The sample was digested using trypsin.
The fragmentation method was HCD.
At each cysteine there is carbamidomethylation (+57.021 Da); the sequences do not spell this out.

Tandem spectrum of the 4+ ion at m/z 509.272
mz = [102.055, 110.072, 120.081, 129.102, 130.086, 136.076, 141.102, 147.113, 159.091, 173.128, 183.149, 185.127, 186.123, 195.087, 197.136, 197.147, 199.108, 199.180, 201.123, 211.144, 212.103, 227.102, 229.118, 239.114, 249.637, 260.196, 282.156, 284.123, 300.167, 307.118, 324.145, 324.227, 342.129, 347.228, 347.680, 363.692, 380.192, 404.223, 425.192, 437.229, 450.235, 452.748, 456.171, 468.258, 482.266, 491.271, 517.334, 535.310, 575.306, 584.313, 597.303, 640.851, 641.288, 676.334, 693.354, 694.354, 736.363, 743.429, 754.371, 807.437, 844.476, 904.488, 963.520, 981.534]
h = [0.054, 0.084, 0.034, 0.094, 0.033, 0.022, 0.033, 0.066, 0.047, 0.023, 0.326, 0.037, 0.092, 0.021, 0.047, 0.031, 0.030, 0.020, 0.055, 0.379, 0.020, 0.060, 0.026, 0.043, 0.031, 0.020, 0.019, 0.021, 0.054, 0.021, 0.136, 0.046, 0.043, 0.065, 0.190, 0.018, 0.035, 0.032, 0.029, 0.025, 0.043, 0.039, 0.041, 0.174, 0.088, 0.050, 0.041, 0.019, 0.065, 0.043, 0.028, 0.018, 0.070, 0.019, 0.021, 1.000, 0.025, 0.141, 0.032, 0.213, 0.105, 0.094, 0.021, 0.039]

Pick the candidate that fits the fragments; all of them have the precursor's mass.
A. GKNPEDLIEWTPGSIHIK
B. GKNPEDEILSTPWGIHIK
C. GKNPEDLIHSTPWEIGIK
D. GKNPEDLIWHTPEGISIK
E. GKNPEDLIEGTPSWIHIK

GKNPEDLIWHTPEGISIK, choice D.

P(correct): 99%
Annotation:
* 102.055 = Imm-E
* 110.072 = Imm-H
* 129.102 = y1-H2O
* 130.086 = y1-NH3
* 147.113 = y1
* 159.091 = Imm-W
* 186.123 = b2
* 260.196 = y2
* 282.156 = b3-H2O
* 284.123 = internal-PEG
* 300.167 = b3
* 342.129 = internal-PED
* 347.228 = y3
* 380.192 = b4-NH3
* 425.192 = internal-WHT
* 437.229 = internal-IWH
* 456.171 = internal-NPED
* 482.266 = y9-H2O(2+)
* 491.271 = y9(2+)
* 517.334 = y5
* 575.306 = y10-H2O(2+)
* 584.313 = y10(2+)
* 640.851 = y11(2+)
* 641.288 = b6
* 736.363 = b7-H2O
* 743.429 = y7
* 754.371 = b7
* 844.476 = y8
* 963.520 = y9-H2O
* 981.534 = y9